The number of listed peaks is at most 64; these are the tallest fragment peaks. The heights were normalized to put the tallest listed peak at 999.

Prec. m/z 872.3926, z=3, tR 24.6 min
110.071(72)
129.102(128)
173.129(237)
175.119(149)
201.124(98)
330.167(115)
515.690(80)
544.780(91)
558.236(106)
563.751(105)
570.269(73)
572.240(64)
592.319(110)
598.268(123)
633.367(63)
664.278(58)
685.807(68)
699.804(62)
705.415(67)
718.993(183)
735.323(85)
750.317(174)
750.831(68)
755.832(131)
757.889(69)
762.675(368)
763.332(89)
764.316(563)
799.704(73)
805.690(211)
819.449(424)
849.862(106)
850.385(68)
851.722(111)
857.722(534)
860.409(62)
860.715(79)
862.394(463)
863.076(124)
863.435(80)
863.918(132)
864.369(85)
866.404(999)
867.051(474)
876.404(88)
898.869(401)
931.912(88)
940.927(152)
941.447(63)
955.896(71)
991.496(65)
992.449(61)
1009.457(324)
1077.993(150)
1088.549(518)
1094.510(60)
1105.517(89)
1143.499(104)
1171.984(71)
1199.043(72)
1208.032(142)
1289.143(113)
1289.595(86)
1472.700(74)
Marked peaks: no assignments
Suggested sequence: no reliable match
Neutral mass: 2614.156 Da

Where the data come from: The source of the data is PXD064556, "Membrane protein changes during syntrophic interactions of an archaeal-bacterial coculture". Species listed for the study: Nitratidesulfovibrio vulgaris str. Hildenborough and Methanococcus maripaludis S2. Experimental condition: treatment: monoculture; material: whole cells; medium: CCMA medium, anaerobic, 37 °C; time: stationary phase. The sample was digested using trypsin. Acquired on Orbitrap Exploris 480 with HCD.